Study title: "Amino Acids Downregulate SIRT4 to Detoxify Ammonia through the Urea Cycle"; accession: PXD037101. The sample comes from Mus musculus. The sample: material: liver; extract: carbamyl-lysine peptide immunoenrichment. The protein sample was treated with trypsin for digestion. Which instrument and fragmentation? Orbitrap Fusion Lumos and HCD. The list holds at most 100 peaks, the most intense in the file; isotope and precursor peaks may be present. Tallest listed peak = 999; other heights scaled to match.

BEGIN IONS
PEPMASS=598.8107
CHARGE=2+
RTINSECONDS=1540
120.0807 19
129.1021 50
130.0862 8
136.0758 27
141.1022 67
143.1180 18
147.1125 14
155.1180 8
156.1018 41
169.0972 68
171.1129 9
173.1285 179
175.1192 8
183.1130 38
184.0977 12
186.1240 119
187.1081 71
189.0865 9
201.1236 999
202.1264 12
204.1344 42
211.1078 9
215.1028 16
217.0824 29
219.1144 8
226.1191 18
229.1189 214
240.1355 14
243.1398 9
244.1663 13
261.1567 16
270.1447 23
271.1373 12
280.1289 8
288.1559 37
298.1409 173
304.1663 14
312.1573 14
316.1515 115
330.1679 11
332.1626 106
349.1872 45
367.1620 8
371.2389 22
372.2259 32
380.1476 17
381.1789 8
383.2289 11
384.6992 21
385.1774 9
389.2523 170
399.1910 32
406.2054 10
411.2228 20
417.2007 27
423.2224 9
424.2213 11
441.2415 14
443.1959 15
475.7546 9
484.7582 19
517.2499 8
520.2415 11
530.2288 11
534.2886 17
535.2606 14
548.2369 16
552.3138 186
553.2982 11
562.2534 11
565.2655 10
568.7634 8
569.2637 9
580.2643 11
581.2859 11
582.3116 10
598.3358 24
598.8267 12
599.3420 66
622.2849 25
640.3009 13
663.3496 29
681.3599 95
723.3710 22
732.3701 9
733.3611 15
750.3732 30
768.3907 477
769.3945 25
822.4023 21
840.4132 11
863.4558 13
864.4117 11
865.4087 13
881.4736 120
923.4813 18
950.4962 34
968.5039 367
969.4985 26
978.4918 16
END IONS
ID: DISLSEYK(cam)GK [fair] or DISLSEYKGK(cam) [speculative]
The site of the modification is ambiguous.
Neutral mass: 1195.607 Da
Fragment ions for the leading candidate: 129.1021 is y1-H2O, 130.0862 is y1-NH3, 136.0758 is imm. Y, 147.1125 is y1, 186.1240 is y2-H2O, 187.1081 is y2-NH3, 189.0865 is SE-CO internal, 201.1236 is a2, 202.1264 is a2 13C, 204.1344 is y2, 211.1078 is b2-H2O, 217.0824 is SE internal, 229.1189 is b2, 288.1559 is a3, 298.1409 is b3-H2O, 312.1573 is LSE-H2O internal, 316.1515 is b3, 330.1679 is LSE internal, 349.1872 is YK(cam) internal, 371.2389 is y3-H2O, 372.2259 is y3-NH3, 380.1476 is SEY internal, 384.6992 is y6 2+, 389.2523 is y3, 411.2228 is b4-H2O, 417.2007 is SLSE internal, 441.2415 is y7 2+, 475.7546 is y8-H2O 2+, 484.7582 is y8 2+, 517.2499 is b9-NH3 2+, 552.3138 is y4, 565.2655 is SEYK(cam) internal, 663.3496 is y5-H2O, 681.3599 is y5, 750.3732 is y6-H2O, 768.3907 is y6, 769.3945 is y6 13C, 863.4558 is y7-H2O, 881.4736 is y7, 950.4962 is y8-H2O, 968.5039 is y8